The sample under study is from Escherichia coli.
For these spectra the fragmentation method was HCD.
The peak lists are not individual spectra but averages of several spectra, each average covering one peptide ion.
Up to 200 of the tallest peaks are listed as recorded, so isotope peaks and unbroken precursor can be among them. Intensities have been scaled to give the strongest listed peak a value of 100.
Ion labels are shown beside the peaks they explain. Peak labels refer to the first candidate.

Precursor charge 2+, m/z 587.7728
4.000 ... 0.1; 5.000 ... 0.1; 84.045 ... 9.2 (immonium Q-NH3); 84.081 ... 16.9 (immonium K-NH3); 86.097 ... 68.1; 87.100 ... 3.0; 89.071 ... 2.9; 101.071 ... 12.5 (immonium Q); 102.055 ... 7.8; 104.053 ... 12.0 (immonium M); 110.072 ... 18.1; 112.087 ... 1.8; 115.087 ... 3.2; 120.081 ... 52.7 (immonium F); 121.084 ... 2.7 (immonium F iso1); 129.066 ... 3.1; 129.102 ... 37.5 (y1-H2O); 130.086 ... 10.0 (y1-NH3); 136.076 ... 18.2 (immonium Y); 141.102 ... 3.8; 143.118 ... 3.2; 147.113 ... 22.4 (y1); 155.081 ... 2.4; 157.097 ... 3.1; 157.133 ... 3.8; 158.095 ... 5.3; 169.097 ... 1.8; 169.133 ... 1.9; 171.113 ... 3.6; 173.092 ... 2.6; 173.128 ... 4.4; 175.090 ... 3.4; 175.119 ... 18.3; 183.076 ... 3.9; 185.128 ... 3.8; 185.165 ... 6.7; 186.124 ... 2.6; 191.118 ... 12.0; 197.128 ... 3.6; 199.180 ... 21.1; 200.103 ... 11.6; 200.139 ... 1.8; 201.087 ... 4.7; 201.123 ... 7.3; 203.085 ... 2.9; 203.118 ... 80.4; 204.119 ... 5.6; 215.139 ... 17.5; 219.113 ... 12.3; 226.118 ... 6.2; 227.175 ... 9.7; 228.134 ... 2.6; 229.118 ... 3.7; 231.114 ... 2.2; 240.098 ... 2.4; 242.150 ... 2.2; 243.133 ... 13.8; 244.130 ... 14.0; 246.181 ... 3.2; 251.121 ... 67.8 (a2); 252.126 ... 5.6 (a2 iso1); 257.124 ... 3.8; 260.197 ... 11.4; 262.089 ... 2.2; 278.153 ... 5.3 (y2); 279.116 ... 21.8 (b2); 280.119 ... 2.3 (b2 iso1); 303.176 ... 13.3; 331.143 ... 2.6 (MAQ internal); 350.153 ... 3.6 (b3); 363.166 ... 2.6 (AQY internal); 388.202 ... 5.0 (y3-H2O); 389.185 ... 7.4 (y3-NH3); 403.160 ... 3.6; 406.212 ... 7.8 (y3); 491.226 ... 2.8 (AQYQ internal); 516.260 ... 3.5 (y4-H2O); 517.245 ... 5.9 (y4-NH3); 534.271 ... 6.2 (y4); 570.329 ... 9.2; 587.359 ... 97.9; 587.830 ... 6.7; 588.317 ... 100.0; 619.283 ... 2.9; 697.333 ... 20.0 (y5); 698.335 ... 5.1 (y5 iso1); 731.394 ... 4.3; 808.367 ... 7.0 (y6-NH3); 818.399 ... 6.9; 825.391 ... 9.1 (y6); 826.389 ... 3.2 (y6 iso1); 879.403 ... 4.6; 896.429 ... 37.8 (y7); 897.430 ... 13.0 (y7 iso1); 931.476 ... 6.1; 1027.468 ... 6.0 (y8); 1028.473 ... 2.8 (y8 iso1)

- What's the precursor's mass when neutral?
  That works out to 1173.531 Da: (m/z − 1.00728) × 2.

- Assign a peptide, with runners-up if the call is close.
  FMAQYQQMK, 99%